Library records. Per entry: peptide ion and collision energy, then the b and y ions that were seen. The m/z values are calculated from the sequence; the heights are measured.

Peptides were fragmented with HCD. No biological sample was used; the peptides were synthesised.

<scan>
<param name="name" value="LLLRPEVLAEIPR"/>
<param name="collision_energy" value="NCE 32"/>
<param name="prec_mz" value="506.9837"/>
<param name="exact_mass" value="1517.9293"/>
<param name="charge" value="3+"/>
<masses>175.119 227.175 272.172 293.171 361.732 385.256 411.266 467.808 496.361 503.326 512.295 514.298 585.336 590.346 646.888 698.420 703.430 722.456 797.488 821.524 934.608 1005.646 1023.583 1134.688</masses>
<heights>5 10 15 1 2 22 4 3 3 1 2 29 54 6 100 13 36 27 2 31 6 2 6 2</heights>
<ion>"y1" "b2" "y2" "y5^2+" "b6^2+" "y3" "b7^2+" "b8^2+" "b4" "b9^2+" "y9^2+" "y4" "y5" "y10^2+" "y11^2+" "y6" "y12^2+" "b6" "y7" "b7" "b8" "b9" "y9" "b10"</ion>
</scan>

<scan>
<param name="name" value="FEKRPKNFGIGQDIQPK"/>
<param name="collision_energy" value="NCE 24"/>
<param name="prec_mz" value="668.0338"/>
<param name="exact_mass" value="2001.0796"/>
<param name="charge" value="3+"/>
<masses>244.166 485.308 524.290 552.801 609.343 759.397 785.415 879.968</masses>
<heights>80 20 20 20 100 60 60 80</heights>
<ion>"y2" "y4" "b8^2+" "b9^2+" "b10^2+" "b13^2+" "y7" "b15^2+"</ion>
</scan>

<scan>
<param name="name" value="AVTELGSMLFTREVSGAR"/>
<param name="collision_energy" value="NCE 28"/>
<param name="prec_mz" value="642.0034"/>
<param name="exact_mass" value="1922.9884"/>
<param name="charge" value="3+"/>
<masses>171.113 272.160 401.203 511.773 514.287 568.315 633.835 677.351 705.862 762.404 826.925 877.449</masses>
<heights>12 4 5 3 1 3 5 12 93 69 31 100</heights>
<ion>"b2" "b3" "b4" "y9^2+" "b5" "y10^2+" "y11^2+" "y12^2+" "y13^2+" "y14^2+" "y15^2+" "y16^2+"</ion>
</scan>

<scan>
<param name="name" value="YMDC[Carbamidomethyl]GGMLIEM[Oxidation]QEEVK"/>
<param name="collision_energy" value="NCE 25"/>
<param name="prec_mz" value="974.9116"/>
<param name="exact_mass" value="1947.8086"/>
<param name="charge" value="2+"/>
<masses>147.113 246.181 295.111 410.138 632.325 684.212 690.331 770.346 779.360 815.252 827.860 908.403 928.336 1021.487 1041.420 1134.571 1265.612 1322.633 1379.655</masses>
<heights>9 7 9 8 7 8 5 10 29 28 30 100 29 54 30 47 9 22 25</heights>
<ion>"y1" "y2" "b2" "b3" "y5" "b6" "y12^2+" "y13^2+" "y6" "b7" "y14^2+" "y7" "b8" "y8" "b9" "y9" "y10" "y11" "y12"</ion>
</scan>

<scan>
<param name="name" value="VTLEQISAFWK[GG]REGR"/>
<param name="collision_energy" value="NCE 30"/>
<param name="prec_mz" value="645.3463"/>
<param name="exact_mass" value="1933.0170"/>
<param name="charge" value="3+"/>
<masses>175.119 201.123 232.140 443.250 473.254 546.789 582.307 625.823 682.365 746.394 810.916 867.458 917.982</masses>
<heights>6 29 5 4 5 3 5 36 35 61 90 100 52</heights>
<ion>"y1" "b2" "y2" "b4" "y6^2+" "y7^2+" "y8^2+" "y9^2+" "y10^2+" "y11^2+" "y12^2+" "y13^2+" "y14^2+"</ion>
</scan>

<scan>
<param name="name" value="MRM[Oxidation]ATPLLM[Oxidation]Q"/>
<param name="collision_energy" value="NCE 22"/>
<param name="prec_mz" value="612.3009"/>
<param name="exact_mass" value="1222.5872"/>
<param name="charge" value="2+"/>
<masses>147.076 294.112 304.138 352.665 407.196 409.207 435.184 465.749 506.221 520.280 539.266 607.269 617.333 718.380 789.417 817.406 930.490 1077.525</masses>
<heights>40 82 2 1 27 5 1 28 11 1 55 74 66 11 3 48 100 43</heights>
<ion>"y1" "y2" "b5^2+" "b6^2+" "y3" "b7^2+" "b3" "b8^2+" "b4" "y4" "b9^2+" "b5" "y5" "y6" "y7" "b7" "b8" "b9"</ion>
</scan>

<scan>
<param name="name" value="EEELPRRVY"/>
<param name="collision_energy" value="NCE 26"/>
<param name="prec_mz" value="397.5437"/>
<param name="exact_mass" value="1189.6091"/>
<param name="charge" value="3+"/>
<masses>182.081 297.180 345.706 402.248 466.769 531.291</masses>
<heights>3 1 94 63 100 18</heights>
<ion>"y1" "y4^2+" "y5^2+" "y6^2+" "y7^2+" "y8^2+"</ion>
</scan>

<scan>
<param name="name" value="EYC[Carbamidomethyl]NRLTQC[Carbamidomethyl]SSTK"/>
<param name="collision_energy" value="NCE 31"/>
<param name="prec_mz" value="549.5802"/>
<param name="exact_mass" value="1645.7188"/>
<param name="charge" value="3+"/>
<masses>147.113 248.160 291.631 293.113 335.193 355.661 406.184 422.225 540.777 582.255 597.798 677.814 710.314 759.345 811.361 924.445</masses>
<heights>9 6 3 3 7 1 2 14 21 36 58 100 24 11 21 4</heights>
<ion>"y1" "y2" "y5^2+" "b2" "y3" "y6^2+" "y7^2+" "y4" "y9^2+" "y5" "y10^2+" "y11^2+" "y6" "y12^2+" "y7" "y8"</ion>
</scan>

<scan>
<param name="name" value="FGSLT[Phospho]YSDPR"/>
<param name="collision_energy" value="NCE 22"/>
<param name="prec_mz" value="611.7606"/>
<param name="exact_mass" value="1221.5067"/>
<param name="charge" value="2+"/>
<masses>175.119 205.097 272.172 292.129 387.199 405.213 466.200 474.231 538.226 637.294 818.308 951.350 1018.424 1075.446</masses>
<heights>1 2 100 3 4 2 2 6 3 5 5 42 2 6</heights>
<ion>"y1" "b2" "y2" "b3" "y3" "b4" "y7^2+" "y4" "y9^2+" "y5" "y6" "b8" "y8" "y9"</ion>
</scan>

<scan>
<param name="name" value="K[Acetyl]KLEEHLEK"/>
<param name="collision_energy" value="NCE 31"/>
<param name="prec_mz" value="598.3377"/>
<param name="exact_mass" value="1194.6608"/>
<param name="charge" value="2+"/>
<masses>147.113 276.155 299.208 389.239 404.222 412.292 460.764 513.285 525.285 526.298 541.334 655.341 670.377 784.384 807.436 897.468 920.520 1025.563 1049.563</masses>
<heights>19 27 43 19 33 16 19 17 42 20 8 17 8 33 27 100 29 21 20</heights>
<ion>"y1" "y2" "b2" "y3" "b6^2+" "b3" "b7^2+" "y8^2+" "b8^2+" "y4" "b4" "y5" "b5" "y6" "b6" "y7" "b7" "y8" "b8"</ion>
</scan>